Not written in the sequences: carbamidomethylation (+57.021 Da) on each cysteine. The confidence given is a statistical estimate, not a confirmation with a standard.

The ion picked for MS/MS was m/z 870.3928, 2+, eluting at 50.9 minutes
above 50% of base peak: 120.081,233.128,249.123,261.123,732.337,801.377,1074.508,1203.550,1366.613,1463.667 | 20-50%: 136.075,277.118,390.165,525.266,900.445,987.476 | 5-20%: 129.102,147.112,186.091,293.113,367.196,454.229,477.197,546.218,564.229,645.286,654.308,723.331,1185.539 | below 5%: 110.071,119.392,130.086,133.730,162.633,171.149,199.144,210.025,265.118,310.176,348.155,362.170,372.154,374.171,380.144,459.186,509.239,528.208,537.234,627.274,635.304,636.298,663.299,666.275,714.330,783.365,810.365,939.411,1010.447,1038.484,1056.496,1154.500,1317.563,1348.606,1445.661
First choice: FEPYESSVFEASGYK (99%)
Modified residues: none; Elemental formula: C81H110N16O27; Cleavages seen: 13 of 14; Precursor neutral mass: 1738.771 Da; Residues the ladder does not order: F1-E2
Interpreted peaks:
ion	m/z
imm. F	120.081
y1-H2O	129.102
y1-NH3	130.086
imm. Y	136.075
y1	147.112
PY-CO internal	233.128
a2	249.123
PY internal	261.123
YE-CO internal	265.118
b2	277.118
YE internal	293.113
y2	310.176
FEA internal	348.155
y3	367.196
EPY-H2O internal	372.154
b3	374.171
YES internal	380.144
EPY internal	390.165
y4	454.229
PYES internal	477.197
a4	509.239
y5	525.266
b4	537.234
PYESS internal	564.229
y6-H2O	636.298
y6	654.308
PYESSV internal	663.299
b5	666.275
y13-H2O^2	723.331
y13^2	732.337
y7-H2O	783.365
y7	801.377
y8	900.445
b8	939.411
y9	987.476
y10-H2O	1056.496
y10	1074.508
y11-H2O	1185.539
y11	1203.550
y12-H2O	1348.606
y12	1366.613
y13-H2O	1445.661
y13	1463.667

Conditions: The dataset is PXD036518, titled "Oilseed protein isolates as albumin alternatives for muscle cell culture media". Recorded for this sample: organism: Brassica napus; material: rapeseed protein isolate; extract: alkaline extraction, acid precipitation, soluble at pH 7.2, ultrafiltration 3 kDa. Cleaved with trypsin. The instrument was Orbitrap Exploris 480, and the fragmentation method was HCD.